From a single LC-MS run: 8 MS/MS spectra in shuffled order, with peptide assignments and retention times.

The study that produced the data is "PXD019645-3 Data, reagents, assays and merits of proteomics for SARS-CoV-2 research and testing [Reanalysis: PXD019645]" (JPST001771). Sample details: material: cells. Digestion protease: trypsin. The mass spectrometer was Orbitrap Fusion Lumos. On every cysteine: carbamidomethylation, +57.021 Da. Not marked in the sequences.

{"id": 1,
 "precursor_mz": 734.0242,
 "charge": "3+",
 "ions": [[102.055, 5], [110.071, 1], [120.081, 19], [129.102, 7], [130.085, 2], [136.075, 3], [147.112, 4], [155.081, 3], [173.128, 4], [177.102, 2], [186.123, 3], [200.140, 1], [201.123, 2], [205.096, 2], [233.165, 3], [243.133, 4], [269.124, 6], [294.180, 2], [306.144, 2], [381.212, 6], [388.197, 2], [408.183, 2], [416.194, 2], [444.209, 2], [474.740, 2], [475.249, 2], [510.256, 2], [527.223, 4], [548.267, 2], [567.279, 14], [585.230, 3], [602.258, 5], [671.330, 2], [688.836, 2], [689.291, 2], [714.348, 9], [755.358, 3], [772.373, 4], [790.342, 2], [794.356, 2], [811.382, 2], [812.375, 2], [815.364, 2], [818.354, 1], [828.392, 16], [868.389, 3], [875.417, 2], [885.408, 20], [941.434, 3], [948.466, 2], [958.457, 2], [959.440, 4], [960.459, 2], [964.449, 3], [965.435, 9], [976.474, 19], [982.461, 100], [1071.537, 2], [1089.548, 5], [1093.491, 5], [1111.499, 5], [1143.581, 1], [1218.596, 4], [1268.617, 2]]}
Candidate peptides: {"GKEENLTGFLEPGNFGESFK": "99%"}
Peak identities:
mz,ion
147.112,y1
294.180,y2
381.212,y3
510.256,y4
567.279,y5
714.348,y6
828.392,y7
885.408,y8
982.461,y9
1111.499,y10
186.123,b2
444.209,b4
671.330,b6
772.373,b7
976.474,b9
1089.548,b10
1218.596,b11
129.102,y1-H2O
130.085,y1-NH3
868.389,y8-NH3
964.449,y9-H2O
965.435,y9-NH3
1093.491,y10-H2O
755.358,b7-NH3
811.382,b8-H2O
812.375,b8-NH3
958.457,b9-H2O
959.440,b9-NH3
1071.537,b10-H2O
155.081,int PG
177.102,int GF-CO
205.096,int GF
243.133,int LE
269.124,int PGN
306.144,int TGF
416.194,int PGNF
602.258,int PGNFGE
102.055,E immonium
120.081,F immonium
Eluted at 12.8 min

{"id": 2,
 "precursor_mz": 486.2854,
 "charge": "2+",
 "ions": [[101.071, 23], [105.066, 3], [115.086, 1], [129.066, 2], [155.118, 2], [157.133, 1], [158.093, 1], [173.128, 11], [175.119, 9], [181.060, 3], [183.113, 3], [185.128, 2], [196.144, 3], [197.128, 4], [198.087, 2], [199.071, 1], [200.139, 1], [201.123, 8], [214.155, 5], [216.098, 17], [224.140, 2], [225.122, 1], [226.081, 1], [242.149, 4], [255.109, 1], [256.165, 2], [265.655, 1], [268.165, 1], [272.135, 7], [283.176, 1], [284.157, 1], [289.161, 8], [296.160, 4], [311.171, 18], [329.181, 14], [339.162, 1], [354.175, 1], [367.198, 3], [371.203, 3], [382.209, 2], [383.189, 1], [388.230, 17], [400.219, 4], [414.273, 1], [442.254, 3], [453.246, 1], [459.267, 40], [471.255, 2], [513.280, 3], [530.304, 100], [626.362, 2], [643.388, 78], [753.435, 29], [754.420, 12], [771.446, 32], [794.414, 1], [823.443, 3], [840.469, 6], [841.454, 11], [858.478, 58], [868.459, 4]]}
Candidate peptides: {"ISQLAAVNR": "99%"}
Peak identities:
mz,ion
175.119,y1
289.161,y2
388.230,y3
459.267,y4
530.304,y5
265.655,y5(2+)
643.388,y6
771.446,y7
858.478,y8
201.123,b2
329.181,b3
158.093,y1-NH3
272.135,y2-NH3
371.203,y3-NH3
513.280,y5-NH3
626.362,y6-NH3
754.420,y7-NH3
840.469,y8-H2O
841.454,y8-NH3
183.113,b2-H2O
311.171,b3-H2O
173.128,a2
157.133,int LA-CO
185.128,int LA
198.087,int SQ-H2O
214.155,int QL-CO
216.098,int SQ
242.149,int QL
256.165,int LAA
400.219,int SQLA
101.071,Q immonium
Eluted at 5.8 min

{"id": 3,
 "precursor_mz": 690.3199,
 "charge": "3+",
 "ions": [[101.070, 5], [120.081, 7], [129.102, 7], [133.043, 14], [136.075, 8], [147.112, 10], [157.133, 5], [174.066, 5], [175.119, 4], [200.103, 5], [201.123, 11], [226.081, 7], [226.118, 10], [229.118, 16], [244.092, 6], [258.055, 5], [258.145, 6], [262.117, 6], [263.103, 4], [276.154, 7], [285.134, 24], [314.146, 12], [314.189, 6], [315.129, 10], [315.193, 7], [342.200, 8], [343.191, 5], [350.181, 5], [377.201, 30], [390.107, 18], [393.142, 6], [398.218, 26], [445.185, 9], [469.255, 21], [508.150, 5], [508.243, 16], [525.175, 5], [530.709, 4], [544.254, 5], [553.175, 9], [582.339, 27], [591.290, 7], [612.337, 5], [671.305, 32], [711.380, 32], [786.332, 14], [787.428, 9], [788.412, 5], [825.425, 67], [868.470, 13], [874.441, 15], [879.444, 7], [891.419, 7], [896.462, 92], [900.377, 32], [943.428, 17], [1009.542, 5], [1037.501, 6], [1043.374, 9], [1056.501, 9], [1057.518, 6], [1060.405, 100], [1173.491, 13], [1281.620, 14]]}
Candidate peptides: {"FHLALENAICNDYMTEK": "99%"}
Peak identities:
mz,ion
147.112,y1
276.154,y2
377.201,y3
508.243,y4
671.305,y5
786.332,y6
900.377,y7
1060.405,y8
530.709,y8(2+)
1173.491,y9
285.134,b2
398.218,b3
469.255,b4
582.339,b5
711.380,b6
825.425,b7
896.462,b8
1009.542,b9
129.102,y1-H2O
258.145,y2-H2O
1043.374,y8-NH3
868.470,a8
226.081,int EN-H2O
244.092,int EN
315.129,int ENA
390.107,int CND
393.142,int NDY
120.081,F immonium
133.043,C(cam) immonium
136.075,Y immonium
Eluted at 12.0 min

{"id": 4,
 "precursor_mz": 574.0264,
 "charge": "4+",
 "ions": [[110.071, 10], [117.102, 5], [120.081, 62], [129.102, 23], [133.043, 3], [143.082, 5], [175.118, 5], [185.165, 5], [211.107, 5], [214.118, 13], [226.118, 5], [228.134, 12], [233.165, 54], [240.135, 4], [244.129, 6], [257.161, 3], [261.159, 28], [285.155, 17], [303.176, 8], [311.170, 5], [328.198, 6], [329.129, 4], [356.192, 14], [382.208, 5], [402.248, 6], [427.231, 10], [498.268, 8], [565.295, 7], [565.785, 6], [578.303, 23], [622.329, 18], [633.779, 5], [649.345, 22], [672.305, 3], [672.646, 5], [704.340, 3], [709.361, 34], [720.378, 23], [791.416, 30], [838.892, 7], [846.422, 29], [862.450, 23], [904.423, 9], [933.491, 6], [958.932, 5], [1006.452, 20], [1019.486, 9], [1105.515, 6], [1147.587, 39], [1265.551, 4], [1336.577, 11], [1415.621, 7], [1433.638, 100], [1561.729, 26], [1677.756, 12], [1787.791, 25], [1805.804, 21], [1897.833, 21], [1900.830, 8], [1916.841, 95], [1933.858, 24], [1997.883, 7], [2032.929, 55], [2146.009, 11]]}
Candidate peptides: {"FLVQEDKPACVCHSGYVGAR": "99%"}
Peak identities:
mz,ion
175.118,y1
303.176,y3
402.248,y4
622.329,y6
709.361,y7
846.422,y8
1006.452,y9
1105.515,y10
1265.551,y11
1336.577,y12
1433.638,y13
1561.729,y14
838.892,y15(2+)
1805.804,y16
1933.858,y17
2032.929,y18
2146.009,y19
261.159,b2
1415.621,y13-H2O
1787.791,y16-H2O
1916.841,y17-NH3
233.165,a2
228.134,int VQ
244.129,int DK
329.129,int PAC
110.071,H immonium
120.081,F immonium
133.043,C(cam) immonium
Eluted at 7.0 min

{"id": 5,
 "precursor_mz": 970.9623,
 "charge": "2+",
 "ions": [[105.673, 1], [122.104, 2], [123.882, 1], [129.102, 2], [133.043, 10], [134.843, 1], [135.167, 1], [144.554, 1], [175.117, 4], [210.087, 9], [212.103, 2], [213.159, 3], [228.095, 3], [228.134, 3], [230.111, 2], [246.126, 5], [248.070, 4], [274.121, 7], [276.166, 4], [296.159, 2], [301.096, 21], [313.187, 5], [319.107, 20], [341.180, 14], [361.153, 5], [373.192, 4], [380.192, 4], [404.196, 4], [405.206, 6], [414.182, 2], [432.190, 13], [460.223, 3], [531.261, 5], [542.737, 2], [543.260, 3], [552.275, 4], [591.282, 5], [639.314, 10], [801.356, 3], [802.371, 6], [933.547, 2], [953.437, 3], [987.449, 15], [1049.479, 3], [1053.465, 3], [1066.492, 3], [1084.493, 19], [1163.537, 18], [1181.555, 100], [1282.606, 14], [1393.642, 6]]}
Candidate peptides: {"ASCLVQTPPGQYSGNSFK": "99%"}
Peak identities:
mz,ion
552.275,y5
639.314,y6
802.371,y7
987.449,y9
1084.493,y10
1181.555,y11
591.282,y11(2+)
1282.606,y12
319.107,b3
432.190,b4
531.261,b5
129.102,y1-H2O
1066.492,y10-H2O
1163.537,y11-H2O
1393.642,y13-NH3
301.096,b3-H2O
414.182,b4-H2O
404.196,a4
212.103,int QT-H2O
213.159,int LV
228.134,int VQ
230.111,int QT
246.126,int CL-CO
248.070,int SC
274.121,int CL
296.159,int TPP
361.153,int SCL
373.192,int CLV
380.192,int PPGQ
460.223,int SCLV
133.043,C(cam) immonium
Eluted at 9.0 min

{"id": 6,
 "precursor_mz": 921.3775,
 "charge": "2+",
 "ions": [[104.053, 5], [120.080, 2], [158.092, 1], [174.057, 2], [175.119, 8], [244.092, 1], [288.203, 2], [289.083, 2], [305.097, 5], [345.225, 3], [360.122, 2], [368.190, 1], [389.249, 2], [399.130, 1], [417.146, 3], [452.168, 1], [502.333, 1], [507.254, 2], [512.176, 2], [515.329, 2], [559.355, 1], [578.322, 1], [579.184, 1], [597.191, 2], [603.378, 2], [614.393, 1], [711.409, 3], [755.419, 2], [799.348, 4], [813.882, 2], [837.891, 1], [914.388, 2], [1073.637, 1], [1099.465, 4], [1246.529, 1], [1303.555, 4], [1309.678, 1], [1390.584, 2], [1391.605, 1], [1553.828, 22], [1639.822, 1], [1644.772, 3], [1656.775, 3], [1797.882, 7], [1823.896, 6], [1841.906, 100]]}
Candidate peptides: {"(ac)-MMFSGFNADYEASSSR": "99%"}
Peak identities:
mz,ion
175.119,y1
507.254,y5
799.348,y7
914.388,y8
1099.465,y10
1246.529,y11
1303.555,y12
1390.584,y13
174.057,b1
305.097,b2
452.168,b3
158.092,y1-NH3
104.053,M immonium
120.080,F immonium
Eluted at 16.5 min

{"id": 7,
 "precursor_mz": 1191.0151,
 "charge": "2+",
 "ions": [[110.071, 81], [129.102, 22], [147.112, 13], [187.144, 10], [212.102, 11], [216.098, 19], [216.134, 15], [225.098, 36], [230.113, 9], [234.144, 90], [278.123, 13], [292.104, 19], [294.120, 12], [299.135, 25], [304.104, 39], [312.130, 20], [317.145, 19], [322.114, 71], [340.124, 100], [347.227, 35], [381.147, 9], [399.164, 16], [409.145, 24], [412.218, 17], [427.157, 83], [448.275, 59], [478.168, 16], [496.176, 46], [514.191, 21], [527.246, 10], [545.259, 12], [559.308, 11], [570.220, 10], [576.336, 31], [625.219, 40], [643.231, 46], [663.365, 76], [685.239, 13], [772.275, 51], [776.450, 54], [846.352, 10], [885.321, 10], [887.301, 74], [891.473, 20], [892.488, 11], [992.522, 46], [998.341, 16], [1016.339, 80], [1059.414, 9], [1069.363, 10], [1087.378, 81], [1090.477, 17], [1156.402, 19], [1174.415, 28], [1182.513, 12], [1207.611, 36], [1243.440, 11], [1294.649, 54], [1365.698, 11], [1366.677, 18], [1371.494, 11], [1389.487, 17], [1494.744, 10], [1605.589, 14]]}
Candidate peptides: {"DSHSSEEDEASSQTDLSQTISK": "99%"}
Peak identities:
mz,ion
147.112,y1
234.144,y2
347.227,y3
448.275,y4
576.336,y5
663.365,y6
776.450,y7
891.473,y8
992.522,y9
1207.611,y11
1294.649,y12
1365.698,y13
1494.744,y14
340.124,b3
427.157,b4
514.191,b5
643.231,b6
772.275,b7
887.301,b8
1016.339,b9
1087.378,b10
1174.415,b11
1389.487,b13
1605.589,b15
129.102,y1-H2O
216.134,y2-H2O
559.308,y5-NH3
322.114,b3-H2O
409.145,b4-H2O
496.176,b5-H2O
625.219,b6-H2O
998.341,b9-H2O
1069.363,b10-H2O
1156.402,b11-H2O
1243.440,b12-H2O
1371.494,b13-H2O
312.130,a3
399.164,a4
1182.513,prec-NH3(2+)
212.102,int QT-H2O
216.098,int SQ
225.098,int SH
230.113,int QT
299.135,int SQT-H2O
317.145,int SQT
110.071,H immonium
Eluted at 7.0 min

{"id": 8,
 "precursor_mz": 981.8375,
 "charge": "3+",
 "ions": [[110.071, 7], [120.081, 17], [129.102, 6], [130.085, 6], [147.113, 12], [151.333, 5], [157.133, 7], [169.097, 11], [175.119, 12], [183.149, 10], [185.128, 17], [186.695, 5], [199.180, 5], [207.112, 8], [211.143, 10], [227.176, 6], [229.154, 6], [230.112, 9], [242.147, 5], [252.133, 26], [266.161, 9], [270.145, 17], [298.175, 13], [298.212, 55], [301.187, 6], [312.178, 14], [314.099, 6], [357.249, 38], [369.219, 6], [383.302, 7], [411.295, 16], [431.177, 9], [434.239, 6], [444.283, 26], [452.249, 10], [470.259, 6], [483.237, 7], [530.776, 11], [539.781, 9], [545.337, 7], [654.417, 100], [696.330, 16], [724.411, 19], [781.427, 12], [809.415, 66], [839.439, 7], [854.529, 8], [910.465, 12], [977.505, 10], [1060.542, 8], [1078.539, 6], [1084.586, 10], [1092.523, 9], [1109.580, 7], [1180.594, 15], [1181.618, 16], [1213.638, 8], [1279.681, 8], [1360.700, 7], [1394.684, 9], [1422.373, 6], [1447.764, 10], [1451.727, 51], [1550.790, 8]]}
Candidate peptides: {"HKSDVEIPATVTAFSFEDDTVPLSPLK": "99%"}
Peak identities:
mz,ion
147.113,y1
357.249,y3
444.283,y4
654.417,y6
854.529,y8
1084.586,y10
1213.638,y11
1360.700,y12
266.161,b2
696.330,b6
809.415,b7
977.505,b9
539.781,b10(2+)
129.102,y1-H2O
130.085,y1-NH3
1180.594,y22-NH3(2+)
1060.542,b10-H2O
530.776,b10-H2O(2+)
169.097,int PA
183.149,int IP-CO
211.143,int IP
252.133,int PAT-H2O
270.145,int PAT
298.175,int TVP
431.177,int SDVE
470.259,int PATVT
110.071,H immonium
120.081,F immonium
Eluted at 14.5 min